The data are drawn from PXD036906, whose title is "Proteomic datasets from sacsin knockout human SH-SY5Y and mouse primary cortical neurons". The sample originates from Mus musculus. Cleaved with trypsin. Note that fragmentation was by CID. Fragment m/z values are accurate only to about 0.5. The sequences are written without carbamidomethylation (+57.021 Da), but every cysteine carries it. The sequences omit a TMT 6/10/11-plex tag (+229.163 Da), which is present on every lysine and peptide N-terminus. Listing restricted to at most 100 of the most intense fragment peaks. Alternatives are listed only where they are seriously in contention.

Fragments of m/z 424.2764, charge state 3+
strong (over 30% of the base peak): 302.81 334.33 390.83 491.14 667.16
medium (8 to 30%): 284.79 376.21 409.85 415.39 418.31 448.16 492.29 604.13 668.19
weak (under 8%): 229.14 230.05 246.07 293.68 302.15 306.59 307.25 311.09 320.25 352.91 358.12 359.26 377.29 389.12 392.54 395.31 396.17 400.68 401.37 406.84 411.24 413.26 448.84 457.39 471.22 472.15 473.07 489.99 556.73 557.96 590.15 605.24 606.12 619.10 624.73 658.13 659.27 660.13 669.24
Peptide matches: {"QLPVLDK": "99%"}
PTMs: only the fixed ones; Chemical formula: C53[13C]8H105N11[15N]2O15; Precursor error: +0.9 ppm; Explained intensity: 80%; Neutral mass: 1269.807 Da
Identified fragments: [(284.79, "b(3)^2"), (302.81, "y(3)^2"), (334.33, "b(4)^2"), (376.21, "y(1)"), (377.29, "y(1)+i"), (390.83, "b(5)^2"), (400.68, "y(5)^2"), (418.31, "precursor-H2O^3"), (448.16, "b(6)^2 or y(6)-H2O^2"), (457.39, "y(6)^2"), (471.22, "b(2)"), (472.15, "b(2)+i"), (491.14, "y(2)"), (492.29, "y(2)+i"), (604.13, "y(3)"), (605.24, "y(3)+i"), (667.16, "b(4)"), (668.19, "b(4)+i")]